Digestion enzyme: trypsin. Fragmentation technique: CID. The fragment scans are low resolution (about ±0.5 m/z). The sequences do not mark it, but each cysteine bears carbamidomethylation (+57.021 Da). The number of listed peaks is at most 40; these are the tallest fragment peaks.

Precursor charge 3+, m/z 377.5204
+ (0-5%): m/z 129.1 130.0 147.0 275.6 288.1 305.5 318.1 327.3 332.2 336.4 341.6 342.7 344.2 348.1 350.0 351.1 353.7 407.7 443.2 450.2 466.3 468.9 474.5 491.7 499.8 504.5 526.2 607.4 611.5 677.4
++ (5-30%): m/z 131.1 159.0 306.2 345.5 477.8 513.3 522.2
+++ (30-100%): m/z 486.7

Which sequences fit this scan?
SASAHNLSSEK, 99%

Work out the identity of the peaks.
  486.7 y9²⁺
  477.8 y9-H2O²⁺
  159.0 b2
  513.3 y10-H2O²⁺
  131.1 a2
  522.2 y10²⁺
  407.7 y7²⁺
  450.2 y4
  443.2 y8²⁺
  332.2 b7-H2O²⁺

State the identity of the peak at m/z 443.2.
For m/z 443.2, the assignment is y8²⁺: the last 8 residues (AHNLSSEK), charge 2+.

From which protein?
Metabotropic glycine receptor (Gpr158, Q8C419, Mus musculus), residues 879 to 889 (other genes whose proteins hold it: 1).